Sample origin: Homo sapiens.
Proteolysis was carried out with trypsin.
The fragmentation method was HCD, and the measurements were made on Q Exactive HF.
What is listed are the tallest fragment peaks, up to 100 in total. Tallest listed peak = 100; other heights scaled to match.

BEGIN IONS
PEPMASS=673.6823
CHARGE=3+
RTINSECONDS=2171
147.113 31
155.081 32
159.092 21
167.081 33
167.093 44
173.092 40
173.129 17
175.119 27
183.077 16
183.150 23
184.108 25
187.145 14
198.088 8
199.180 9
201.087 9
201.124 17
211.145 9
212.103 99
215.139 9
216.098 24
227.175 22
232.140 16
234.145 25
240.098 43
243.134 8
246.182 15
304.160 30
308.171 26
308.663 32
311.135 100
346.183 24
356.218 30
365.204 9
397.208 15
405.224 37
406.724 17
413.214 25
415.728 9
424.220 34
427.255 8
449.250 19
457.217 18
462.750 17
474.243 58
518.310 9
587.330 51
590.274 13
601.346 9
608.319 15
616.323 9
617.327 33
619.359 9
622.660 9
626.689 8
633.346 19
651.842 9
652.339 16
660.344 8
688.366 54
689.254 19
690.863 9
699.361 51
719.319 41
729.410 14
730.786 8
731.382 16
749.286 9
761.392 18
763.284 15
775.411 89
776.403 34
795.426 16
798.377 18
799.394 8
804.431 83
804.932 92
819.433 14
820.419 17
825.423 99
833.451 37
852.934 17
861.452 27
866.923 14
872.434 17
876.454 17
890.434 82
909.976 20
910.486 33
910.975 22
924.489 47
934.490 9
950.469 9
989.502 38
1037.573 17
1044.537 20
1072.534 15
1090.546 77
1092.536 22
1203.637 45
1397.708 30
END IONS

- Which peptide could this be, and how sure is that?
  EAPNPIH(cam)LTVDTSLQNGR
P(correct): 0.90

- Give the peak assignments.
  173.09: a2
175.12: y1
183.08: b2-H2O
201.09: b2
232.14: y2
346.18: y3
405.22: internal PIH(cam)
413.21: internal LQNG
457.22: y4-NH3
474.24: y4
518.31: internal PIH(cam)L
587.33: y5
616.32: internal PNPIH(cam)
619.36: internal PIH(cam)LT
699.36: y12^2
729.41: internal PNPIH(cam)L
775.41: y7
795.43: y14-H2O^2
804.43: y14^2
804.93: y14^2 M+1
852.93: y15-NH3^2
861.45: y15^2
890.43: y8
909.98: y16^2
910.49: y16^2 M+1
989.50: y9
1072.53: y10-H2O
1090.55: y10
1203.64: y11
1397.71: y12

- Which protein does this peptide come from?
  Eukaryotic translation initiation factor 3 subunit F (EIF3F, O00303), residues 193 to 210.

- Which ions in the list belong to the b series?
  b2.

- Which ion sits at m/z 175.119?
  m/z: 175.119 | Ion: y1 | Description: the last residue (R), charge 1+

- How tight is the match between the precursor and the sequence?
  Calculation gives m/z 673.6800, hence an error of +3.4 ppm.